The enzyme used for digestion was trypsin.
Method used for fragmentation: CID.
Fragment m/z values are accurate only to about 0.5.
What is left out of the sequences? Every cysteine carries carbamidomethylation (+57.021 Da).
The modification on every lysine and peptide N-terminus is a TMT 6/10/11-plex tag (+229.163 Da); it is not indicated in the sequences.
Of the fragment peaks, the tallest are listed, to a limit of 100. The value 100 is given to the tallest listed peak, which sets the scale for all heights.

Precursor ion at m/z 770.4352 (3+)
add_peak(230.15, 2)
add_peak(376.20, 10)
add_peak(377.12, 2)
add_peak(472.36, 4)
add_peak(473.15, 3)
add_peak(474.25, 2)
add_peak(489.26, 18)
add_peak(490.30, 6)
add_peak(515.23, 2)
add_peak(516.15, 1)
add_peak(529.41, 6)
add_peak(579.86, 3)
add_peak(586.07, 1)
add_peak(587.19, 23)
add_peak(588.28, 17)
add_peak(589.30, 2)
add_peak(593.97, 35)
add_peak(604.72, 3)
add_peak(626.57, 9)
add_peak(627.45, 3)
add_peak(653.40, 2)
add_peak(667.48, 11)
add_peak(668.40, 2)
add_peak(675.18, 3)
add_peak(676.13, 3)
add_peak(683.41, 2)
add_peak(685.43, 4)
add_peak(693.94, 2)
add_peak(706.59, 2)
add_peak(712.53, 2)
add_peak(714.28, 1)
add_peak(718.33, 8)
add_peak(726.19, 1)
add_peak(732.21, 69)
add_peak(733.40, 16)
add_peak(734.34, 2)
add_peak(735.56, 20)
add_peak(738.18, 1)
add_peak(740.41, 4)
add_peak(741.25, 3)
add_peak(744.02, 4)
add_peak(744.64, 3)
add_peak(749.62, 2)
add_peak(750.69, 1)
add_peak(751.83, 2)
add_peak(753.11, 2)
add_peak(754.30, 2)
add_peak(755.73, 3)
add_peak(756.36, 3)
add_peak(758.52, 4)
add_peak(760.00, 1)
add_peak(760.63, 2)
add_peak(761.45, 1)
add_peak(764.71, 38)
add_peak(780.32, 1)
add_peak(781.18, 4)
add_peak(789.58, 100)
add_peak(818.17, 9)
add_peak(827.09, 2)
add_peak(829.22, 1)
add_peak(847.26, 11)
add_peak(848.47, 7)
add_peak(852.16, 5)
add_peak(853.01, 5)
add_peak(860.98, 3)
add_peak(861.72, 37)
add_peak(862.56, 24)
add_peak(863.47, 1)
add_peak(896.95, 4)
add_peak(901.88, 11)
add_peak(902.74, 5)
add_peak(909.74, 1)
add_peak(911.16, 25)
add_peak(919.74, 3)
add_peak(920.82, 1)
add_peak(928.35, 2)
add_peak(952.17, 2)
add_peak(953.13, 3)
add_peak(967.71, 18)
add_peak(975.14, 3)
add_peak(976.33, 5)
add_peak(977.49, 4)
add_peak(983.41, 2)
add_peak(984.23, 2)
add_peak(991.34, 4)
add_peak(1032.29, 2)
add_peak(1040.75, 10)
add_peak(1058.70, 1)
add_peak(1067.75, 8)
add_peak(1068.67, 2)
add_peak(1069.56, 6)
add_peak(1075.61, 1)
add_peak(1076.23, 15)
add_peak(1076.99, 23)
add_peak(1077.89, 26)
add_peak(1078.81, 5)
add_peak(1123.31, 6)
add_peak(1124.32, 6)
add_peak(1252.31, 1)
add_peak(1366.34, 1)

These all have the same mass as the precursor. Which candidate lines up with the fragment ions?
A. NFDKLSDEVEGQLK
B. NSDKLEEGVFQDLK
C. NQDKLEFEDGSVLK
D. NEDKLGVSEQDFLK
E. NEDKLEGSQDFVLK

NQDKLEFEDGSVLK, candidate C.

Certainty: confident
Assigned peaks:
376.20  y1
377.12  y1 M+1
489.26  y2
490.30  y2 M+1
529.41  b5++
587.19  b3
588.28  y3
589.30  y3 M+1
593.97  b6++
626.57  y9++
667.48  b7++
732.21  b8++ or y5
764.71  precursor-H2O+++
789.58  b9++
818.17  b10++
847.26  y6
861.72  b11++ or y11++
901.88  b12-H2O++
911.16  b12++
967.71  b13++